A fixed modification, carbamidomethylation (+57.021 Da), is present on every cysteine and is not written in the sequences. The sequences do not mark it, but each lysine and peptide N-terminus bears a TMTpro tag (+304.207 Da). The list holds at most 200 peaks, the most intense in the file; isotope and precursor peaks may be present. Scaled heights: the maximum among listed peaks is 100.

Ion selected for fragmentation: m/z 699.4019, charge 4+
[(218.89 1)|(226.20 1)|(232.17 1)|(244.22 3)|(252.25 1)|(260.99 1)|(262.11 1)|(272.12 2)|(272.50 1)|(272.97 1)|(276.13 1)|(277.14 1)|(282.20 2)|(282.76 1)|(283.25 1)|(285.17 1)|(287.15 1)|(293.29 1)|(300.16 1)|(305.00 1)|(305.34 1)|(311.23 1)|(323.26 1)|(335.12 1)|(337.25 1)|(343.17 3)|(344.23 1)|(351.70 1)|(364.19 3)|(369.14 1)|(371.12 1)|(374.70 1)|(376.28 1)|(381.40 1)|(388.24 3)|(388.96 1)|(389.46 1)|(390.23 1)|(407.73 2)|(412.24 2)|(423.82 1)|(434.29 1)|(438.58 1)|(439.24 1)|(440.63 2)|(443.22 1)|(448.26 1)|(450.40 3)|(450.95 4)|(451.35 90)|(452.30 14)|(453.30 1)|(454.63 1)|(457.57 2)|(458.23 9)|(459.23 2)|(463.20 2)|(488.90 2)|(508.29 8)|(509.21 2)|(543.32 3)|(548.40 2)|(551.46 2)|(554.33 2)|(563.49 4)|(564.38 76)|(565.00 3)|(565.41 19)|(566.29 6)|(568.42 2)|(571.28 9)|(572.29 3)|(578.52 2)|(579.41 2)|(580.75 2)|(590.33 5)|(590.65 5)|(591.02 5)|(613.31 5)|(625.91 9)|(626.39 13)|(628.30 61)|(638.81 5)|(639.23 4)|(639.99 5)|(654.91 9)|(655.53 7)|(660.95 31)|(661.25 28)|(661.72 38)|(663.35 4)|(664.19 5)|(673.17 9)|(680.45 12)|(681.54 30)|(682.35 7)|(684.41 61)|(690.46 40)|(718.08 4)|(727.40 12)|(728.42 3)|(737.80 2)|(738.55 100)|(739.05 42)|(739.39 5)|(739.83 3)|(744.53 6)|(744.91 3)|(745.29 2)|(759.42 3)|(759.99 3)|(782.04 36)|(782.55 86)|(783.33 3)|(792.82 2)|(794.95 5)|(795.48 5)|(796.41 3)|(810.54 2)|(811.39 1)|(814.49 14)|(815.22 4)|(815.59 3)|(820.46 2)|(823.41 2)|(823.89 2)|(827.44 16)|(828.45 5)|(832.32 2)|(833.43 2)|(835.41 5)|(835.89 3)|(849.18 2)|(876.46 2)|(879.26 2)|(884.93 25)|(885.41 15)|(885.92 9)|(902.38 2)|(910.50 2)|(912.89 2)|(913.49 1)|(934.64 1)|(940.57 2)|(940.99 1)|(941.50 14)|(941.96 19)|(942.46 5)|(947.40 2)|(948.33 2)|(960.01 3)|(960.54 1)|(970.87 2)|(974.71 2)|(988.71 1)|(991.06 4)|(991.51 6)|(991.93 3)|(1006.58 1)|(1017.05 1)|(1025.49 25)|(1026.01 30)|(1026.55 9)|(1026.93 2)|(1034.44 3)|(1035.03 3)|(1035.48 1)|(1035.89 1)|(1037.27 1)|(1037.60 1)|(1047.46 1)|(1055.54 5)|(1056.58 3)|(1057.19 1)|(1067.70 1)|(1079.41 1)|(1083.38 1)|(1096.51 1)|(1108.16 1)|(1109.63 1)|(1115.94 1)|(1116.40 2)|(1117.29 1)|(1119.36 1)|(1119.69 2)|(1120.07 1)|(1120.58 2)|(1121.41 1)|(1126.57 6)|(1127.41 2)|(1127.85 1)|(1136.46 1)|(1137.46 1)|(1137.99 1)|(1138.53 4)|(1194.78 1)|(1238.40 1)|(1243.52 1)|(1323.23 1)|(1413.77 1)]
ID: ALLTAAEHIDNTDVLVSYLK
Match confidence: 98%
Mods: only the fixed ones | Elemental formula: C114[13C]14H210N26[15N]4O38 | Intensity explained: 22% | Cleavages seen: 6 of 19 | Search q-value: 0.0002 | Protein: nitric oxide dioxygenase (KY5_4021c, A0A291QBF7) | Location: 200-219 | Taxon: Streptomyces formicae | Observed mass: 2793.578 Da
Annotated peaks: [(451.35, "y1"), (564.38, "y2"), (884.93, "b14 2+"), (1025.49, "b17-H2O 2+"), (941.96, "b15 2+"), (827.44, "b6-H2O"), (814.49, "y4"), (452.30, "y1 iso1"), (727.40, "y3 or b11 2+"), (835.41, "b13 2+"), (828.45, "b6-H2O iso1"), (991.06, "b16 2+")]

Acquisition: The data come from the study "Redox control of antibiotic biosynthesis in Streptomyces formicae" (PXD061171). The material is from Streptomyces formicae. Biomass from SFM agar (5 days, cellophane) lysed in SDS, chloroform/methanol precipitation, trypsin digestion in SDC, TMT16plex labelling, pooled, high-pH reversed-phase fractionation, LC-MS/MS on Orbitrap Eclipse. Recorded for this sample: material: whole-cell biomass; medium: SFM agar; time: 5 days growth. Protein digestion was performed with trypsin. Measured on Orbitrap Eclipse (CID). Low-resolution MS/MS; allow 0.5 m/z on fragment masses.